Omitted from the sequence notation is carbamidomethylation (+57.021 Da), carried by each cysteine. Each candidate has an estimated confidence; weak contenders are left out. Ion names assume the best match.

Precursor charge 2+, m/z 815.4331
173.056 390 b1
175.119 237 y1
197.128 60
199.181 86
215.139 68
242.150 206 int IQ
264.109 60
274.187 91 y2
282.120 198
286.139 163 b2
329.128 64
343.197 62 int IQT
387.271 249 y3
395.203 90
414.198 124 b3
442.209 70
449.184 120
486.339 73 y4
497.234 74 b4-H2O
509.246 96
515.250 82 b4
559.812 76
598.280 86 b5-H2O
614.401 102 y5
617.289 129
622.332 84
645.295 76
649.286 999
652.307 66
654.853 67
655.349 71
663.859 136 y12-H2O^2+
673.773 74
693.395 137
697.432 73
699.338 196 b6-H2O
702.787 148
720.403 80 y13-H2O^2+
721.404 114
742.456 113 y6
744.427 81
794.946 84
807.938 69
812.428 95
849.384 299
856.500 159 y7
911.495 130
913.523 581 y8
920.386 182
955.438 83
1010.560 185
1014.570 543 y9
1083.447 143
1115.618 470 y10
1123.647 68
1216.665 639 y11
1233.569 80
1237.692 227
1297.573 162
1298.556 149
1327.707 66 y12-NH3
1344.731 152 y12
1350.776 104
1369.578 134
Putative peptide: (carb)-EIQTTTGNQQVLVR
P(correct): 99%
Other contenders: none close
PTMs: carbamylation on the N-terminus; Formula: C67H116N22O25; Calculated mass: 1628.8482 Da; Precursor mass error: +2.1 ppm; Explained intensity: 49%; Protein's organism: Homo sapiens

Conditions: This sample is of Homo sapiens origin. Urea lysis, TCEP/iodoacetamide, Lys-C then trypsin digestion, C18 desalting, hSAX fractionation pooled into 4 fractions; nanoLC C18 50 cm, 220 min gradient, Q Exactive Top10 HCD, label-free quantification. Sample details: strain: NB4; material: cells; medium: RPMI-1640; method: label-free nanoLC-MS/MS, Q Exactive, Top10 HCD. Proteins were proteolysed with trypsin. The experiment used HCD for fragmentation.